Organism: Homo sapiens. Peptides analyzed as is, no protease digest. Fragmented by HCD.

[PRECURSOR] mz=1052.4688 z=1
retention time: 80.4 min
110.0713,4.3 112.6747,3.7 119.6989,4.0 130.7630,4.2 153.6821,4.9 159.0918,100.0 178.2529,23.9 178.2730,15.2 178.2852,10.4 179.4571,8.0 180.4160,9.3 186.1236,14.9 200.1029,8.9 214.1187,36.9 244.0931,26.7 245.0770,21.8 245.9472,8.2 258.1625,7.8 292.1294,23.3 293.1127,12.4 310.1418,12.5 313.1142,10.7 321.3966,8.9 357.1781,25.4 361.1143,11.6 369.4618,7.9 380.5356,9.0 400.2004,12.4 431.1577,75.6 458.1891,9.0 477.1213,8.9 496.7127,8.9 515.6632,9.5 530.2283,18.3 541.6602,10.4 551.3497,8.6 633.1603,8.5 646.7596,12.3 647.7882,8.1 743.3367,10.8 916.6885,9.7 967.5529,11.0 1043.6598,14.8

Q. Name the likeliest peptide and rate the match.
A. DEWVNVQY 0.95

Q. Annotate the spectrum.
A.
- 159.09: imm W
- 431.16: b3
- 292.13: y2-H2O
- 245.08: b2
- 530.23: b4
- 310.14: y2
- 400.20: int. WVN
- 743.34: b6

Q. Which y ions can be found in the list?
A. y2.